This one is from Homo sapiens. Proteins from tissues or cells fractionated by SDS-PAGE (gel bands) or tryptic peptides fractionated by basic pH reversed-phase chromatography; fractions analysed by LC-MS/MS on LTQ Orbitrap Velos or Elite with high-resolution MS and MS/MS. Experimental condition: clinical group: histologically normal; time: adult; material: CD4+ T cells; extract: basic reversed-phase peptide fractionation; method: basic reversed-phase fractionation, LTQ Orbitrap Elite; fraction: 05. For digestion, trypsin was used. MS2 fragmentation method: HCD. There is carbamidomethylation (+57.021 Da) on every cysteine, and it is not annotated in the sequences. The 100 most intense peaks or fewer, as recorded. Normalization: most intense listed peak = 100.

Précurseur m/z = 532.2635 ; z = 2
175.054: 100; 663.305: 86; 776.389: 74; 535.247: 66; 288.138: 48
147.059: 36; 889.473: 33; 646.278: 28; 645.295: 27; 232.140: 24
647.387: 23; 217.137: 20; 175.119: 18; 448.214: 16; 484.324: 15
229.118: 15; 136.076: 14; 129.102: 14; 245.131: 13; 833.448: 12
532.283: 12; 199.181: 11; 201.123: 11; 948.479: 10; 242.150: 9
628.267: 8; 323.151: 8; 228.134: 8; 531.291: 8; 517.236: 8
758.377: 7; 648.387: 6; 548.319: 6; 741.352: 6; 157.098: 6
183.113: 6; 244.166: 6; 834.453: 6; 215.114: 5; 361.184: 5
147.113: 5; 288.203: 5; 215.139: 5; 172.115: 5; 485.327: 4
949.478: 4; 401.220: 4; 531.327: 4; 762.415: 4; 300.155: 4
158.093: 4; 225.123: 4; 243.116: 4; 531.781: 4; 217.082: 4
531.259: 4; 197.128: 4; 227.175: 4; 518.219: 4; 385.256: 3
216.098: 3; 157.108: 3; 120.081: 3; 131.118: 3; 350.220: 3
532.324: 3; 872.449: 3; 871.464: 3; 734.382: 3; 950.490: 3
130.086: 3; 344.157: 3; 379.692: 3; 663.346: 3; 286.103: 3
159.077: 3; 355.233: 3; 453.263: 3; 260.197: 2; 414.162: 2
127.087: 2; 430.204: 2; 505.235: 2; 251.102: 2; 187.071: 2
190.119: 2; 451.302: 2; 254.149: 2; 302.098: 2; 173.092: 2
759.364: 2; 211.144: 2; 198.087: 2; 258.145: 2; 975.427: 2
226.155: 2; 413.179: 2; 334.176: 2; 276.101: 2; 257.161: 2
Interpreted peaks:
147.059: a1
157.108: y1-H2O
158.093: y1-NH3
159.077: EG-CO internal
175.054: b1
175.119: y1
187.071: EG internal
199.181: LL-CO internal
215.114: y2-NH3
216.098: y4-NH3²⁺
217.082: SE internal
227.175: LL internal
232.140: y2
242.150: LQ internal
288.138: b2
323.151: y6-H2O²⁺
344.157: y3-NH3
355.233: LLQ internal
361.184: y3
379.692: y7-H2O²⁺
401.220: b3
430.204: y4-H2O
448.214: y4
517.236: y5-H2O
518.219: y5-NH3
535.247: y5
645.295: y6-H2O
646.278: y6-NH3
663.305: y6
758.377: y7-H2O
759.364: y7-NH3
776.389: y7
871.464: y8-H2O
872.449: y8-NH3
889.473: y8
Peptide call: [Carbamyl]-MLLQSSEGR
ID confidence: confident, 99%
Lower-ranked matches: none
Elemental formula: C42H74N14O16S | Calculated mass: 1062.5128 Da | Precursor error: -0.3 ppm | Matched intensity: 65% | Bond coverage: 8 of 8 | Protein: U5 small nuclear ribonucleoprotein 200 kDa helicase (SNRNP200, O75643) | Residues: 1367-1375 | Organism: Homo sapiens | Stretches of unproven order: none